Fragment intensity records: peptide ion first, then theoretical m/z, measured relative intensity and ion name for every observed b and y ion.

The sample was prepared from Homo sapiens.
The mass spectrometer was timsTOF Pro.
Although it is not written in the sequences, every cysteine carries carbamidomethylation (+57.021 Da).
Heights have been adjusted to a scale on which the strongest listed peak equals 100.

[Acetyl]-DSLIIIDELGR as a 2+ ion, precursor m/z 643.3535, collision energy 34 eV
232.14 12 y2
245.08 28 b2
345.22 16 y3
358.16 43 b3
471.24 11 b4
474.27 27 y4
584.33 16 b5
589.29 20 y5
697.41 12 b6
702.38 100 y6
815.46 59 y7
928.55 38 y8
1041.63 13 y9

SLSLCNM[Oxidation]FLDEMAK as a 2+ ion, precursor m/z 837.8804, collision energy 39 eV
201.12 64 b2
218.15 66 y2
288.16 100 b3
349.19 41 y3
401.24 60 b4
478.23 86 y4
561.27 61 b5
593.26 63 y5
675.31 39 b6
706.34 9 y6
822.35 30 b7
853.41 82 y7
969.42 27 b8
1000.45 25 y8
1082.50 23 b9
1114.49 39 y9
1197.53 71 b10
1274.52 41 y10
1387.61 54 y11
1474.64 46 y12

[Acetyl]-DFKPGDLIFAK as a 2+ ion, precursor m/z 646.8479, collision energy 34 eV
218.15 50 y2
305.11 36 b2
365.22 28 y3
433.21 29 b3
478.30 39 y4
530.26 45 b4
587.28 15 b5
591.39 28 y5
702.31 15 b6
763.43 21 y7
815.39 6 b7
860.49 100 y8
928.48 26 b8
988.58 45 y9
1146.58 34 b10

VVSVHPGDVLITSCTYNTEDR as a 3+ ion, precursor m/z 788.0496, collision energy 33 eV
290.15 21 y2
399.17 18 y6++
419.19 18 y3
445.74 45 b9++
502.28 33 b10++
520.24 35 y4
522.30 28 b5
529.71 50 y8++
558.82 50 b11++
573.23 58 y9++
609.35 100 b12++
619.36 36 b6
623.75 33 y10++
634.28 26 y5
652.86 39 b13++
680.30 35 y11++
783.40 43 b15++
791.40 49 b8
797.34 80 y6
890.47 33 b9
898.39 62 y7
921.96 60 b17++
1003.56 48 b10
1058.42 54 y8
1082.50 57 y19++
1116.64 48 b11
1132.04 35 y20++
1145.45 26 y9
1217.69 28 b12
1246.50 42 y10
1304.72 28 b13
1464.75 33 b14

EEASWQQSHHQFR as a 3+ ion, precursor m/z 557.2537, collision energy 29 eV
322.19 32 y2
362.69 51 y5++
450.25 33 y3
470.23 51 y7++
534.26 100 y8++
587.30 40 y4
610.76 20 b10++
627.30 64 y9++
670.82 45 y10++
706.33 39 y11++
724.36 7 y5
748.32 16 b12++
770.86 31 y12++
811.40 16 y6
939.45 16 y7
1067.51 20 y8